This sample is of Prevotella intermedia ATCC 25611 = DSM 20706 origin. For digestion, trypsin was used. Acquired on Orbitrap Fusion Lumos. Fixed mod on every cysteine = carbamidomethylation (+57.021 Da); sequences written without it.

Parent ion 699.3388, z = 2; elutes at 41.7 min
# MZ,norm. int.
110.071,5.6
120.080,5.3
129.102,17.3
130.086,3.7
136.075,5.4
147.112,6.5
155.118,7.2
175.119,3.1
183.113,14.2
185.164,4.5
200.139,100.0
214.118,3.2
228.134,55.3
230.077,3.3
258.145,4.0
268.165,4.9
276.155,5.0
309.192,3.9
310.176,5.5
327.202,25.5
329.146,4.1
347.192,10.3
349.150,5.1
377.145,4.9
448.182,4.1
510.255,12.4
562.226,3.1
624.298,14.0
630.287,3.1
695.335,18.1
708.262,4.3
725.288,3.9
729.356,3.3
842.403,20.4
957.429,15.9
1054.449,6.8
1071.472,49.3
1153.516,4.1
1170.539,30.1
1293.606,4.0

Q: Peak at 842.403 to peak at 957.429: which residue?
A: Gap 115.026: aspartate (D), residue mass 115.027.

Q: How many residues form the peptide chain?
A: Length: 12 residues.

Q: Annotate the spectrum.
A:
  147.112 y1
  276.155 y2
  347.192 y3
  510.255 y4
  624.298 y5
  695.335 y6
  842.403 y7
  957.429 y8
  1071.472 y9
  1170.539 y10
  228.134 b2
  327.202 b3
  129.102 y1-H2O
  130.086 y1-NH3
  258.145 y2-H2O
  1054.449 y9-NH3
  1153.516 y10-NH3
  309.192 b3-H2O
  310.176 b3-NH3
  200.139 a2
  214.118 internal VN
  230.077 internal ND
  329.146 internal VND
  349.150 internal ANY
  377.145 internal NDF
  448.182 internal NDFA
  120.080 imm. F
  136.075 imm. Y

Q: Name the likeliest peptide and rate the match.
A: NLVNDFANYAEK
Confidence: 99%

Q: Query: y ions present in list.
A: y1, y2, y3, y4, y5, y6, y7, y8, y9 and y10.

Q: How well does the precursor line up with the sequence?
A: Using the theoretical m/z of 699.3384, one obtains an error of +0.5 ppm.

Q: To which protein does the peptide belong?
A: Peptidase S41 (CUC04_01485, A0A2G9IEL8), residues 466 to 477 (shared; other genes: 10).

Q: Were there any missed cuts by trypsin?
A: The peptide contains none.